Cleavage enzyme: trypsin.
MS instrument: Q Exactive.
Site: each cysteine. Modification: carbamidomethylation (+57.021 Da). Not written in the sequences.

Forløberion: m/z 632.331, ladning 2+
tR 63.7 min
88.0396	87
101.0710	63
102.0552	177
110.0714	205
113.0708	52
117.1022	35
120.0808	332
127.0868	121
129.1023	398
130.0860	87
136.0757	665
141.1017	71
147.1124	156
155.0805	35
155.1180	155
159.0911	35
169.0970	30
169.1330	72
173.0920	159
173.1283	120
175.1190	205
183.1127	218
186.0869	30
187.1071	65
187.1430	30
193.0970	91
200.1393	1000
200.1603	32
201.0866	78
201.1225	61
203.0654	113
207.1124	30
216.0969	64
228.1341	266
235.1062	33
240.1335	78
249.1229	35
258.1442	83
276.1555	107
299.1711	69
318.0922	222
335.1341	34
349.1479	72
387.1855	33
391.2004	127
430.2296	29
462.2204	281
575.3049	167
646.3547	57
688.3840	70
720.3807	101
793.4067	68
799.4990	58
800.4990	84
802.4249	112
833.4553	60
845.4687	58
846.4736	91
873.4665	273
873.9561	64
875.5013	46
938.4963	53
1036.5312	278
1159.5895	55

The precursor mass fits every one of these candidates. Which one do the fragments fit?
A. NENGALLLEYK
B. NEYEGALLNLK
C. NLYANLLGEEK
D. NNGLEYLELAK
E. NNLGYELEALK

Candidate C, NLYANLLGEEK.

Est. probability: 99%
Fragment matches:
imm. E: 102.06
y_1-H2O: 129.10
y_1-NH3: 130.09
imm. Y: 136.08
y_1: 147.11
AN internal: 186.09
a_2: 200.14
YA-CO internal: 207.11
b_2: 228.13
YA internal: 235.11
y_2-H2O: 258.14
y_2: 276.16
ANL internal: 299.17
YAN internal: 349.15
y_3-H2O: 387.19
b_3: 391.20
y_4: 462.22
y_5: 575.30
y_6: 688.38
y_7: 802.42
y_8: 873.47
y_9: 1036.53